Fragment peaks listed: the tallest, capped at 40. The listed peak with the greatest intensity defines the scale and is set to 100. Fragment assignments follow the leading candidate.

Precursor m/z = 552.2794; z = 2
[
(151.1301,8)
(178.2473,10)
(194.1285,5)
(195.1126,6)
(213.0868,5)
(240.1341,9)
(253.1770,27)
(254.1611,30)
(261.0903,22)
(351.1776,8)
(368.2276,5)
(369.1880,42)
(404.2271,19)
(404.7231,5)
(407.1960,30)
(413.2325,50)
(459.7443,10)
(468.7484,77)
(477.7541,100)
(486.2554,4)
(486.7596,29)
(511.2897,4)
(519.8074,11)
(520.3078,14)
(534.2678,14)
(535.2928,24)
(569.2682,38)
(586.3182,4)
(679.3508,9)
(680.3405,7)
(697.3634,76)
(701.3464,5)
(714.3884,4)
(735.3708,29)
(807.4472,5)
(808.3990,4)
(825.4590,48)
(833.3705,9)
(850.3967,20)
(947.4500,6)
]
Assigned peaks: int(PD) = 213.0868 | b2 = 254.1611 | y2-H2O = 261.0903 | b3-H2O = 351.1776 | b3 = 369.1880 | b7-H2O++ = 404.2271 | b7-NH3++ = 404.7231 | y3 = 407.1960 | b7++ = 413.2325 | b8-H2O++ = 468.7484 | b8++ = 477.7541 | y4 = 535.2928 | b5 = 569.2682 | b6-H2O = 679.3508 | b6-NH3 = 680.3405 | b6 = 697.3634 | y6 = 735.3708 | b7-H2O = 807.4472 | b7 = 825.4590 | y7-NH3 = 833.3705 | y7 = 850.3967 | y8 = 947.4500
Candidates, best first: {"RPDAEKKEM": "very strong, 99%"}
Modifications: none
Error: +0.1 ppm
Cleavages seen: 7 of 8
Organism: Homo sapiens
Neutral mass: 1102.544 Da

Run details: The sample was taken from Homo sapiens. Conditions of this sample: material: CD34-enriched hematopoietic progenitor cells from mobilized blood; clinical group: benign (no hematological malignancy); extract: HLA class I peptides (W6/32 immunoaffinity); method: nano-LC-MS/MS, Orbitrap Fusion Lumos, CID, positive. Keep in mind that nobody digested this sample with a protease before measuring it. These are CID spectra.